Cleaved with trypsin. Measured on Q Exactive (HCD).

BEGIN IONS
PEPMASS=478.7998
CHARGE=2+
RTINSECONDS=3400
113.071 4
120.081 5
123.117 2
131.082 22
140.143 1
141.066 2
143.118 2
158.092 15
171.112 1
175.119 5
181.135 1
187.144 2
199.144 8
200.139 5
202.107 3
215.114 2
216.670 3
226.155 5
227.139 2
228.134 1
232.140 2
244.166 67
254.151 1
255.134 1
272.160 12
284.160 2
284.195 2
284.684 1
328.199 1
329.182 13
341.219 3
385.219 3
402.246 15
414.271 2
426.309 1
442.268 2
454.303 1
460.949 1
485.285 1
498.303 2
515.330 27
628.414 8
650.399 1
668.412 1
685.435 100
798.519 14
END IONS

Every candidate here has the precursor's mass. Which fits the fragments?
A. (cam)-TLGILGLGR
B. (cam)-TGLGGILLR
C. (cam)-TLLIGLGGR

Candidate A: (cam)-TLGILGLGR. Matched b and y ions stand at 10 for A, 4 for B and 6 for C.

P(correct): 85%
Assignments:
| m/z | ion |
|---|---|
| 131.082 | a1 |
| 143.118 | int. LG-CO |
| 158.092 | y1-NH3 |
| 171.112 | int. LG |
| 175.119 | y1 |
| 215.114 | y2-NH3 |
| 228.134 | int. GLG |
| 232.140 | y2 |
| 244.166 | a2 |
| 254.151 | b2-H2O |
| 272.160 | b2 |
| 284.195 | int. LGI |
| 328.199 | y3-NH3 |
| 329.182 | b3 |
| 341.219 | int. GILG |
| 385.219 | y4-NH3 |
| 402.246 | y4 |
| 414.271 | a4 |
| 442.268 | b4 |
| 498.303 | y5-NH3 |
| 515.330 | y5 |
| 628.414 | y6 |
| 668.412 | y7-NH3 |
| 685.435 | y7 |
| 798.519 | y8 |